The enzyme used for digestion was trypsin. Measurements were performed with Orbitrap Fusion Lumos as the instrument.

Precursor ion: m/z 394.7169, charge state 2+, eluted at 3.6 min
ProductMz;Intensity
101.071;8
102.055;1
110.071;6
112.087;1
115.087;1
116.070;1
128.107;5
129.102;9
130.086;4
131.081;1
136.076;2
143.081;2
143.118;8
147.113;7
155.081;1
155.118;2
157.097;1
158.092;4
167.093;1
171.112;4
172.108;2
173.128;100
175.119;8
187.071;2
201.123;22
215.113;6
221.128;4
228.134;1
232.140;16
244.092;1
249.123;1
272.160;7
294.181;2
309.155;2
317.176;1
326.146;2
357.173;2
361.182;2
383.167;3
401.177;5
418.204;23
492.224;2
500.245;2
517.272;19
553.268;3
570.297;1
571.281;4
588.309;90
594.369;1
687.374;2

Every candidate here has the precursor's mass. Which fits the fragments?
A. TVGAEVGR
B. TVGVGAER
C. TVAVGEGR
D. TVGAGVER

Final answer: C, TVAVGEGR. Match counts for b and y ions: 5 for A, 4 for B, 9 for C and 4 for D.

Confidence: 0.99
Annotated peaks: 175.119: y1, 232.140: y2, 361.182: y3, 418.204: y4, 517.272: y5, 588.309: y6, 687.374: y7, 201.123: b2, 272.160: b3, 158.092: y1-17, 215.113: y2-17, 401.177: y4-17, 500.245: y5-17, 570.297: y6-18, 571.281: y6-17, 173.128: a2, 129.102: int. VG-28, 143.118: int. VA-28, 157.097: int. VG, 171.112: int. VA, 187.071: int. GE, 228.134: int. AVG, 244.092: int. GEG, 357.173: int. AVGE, 102.055: imm. E, 112.087: imm. R-17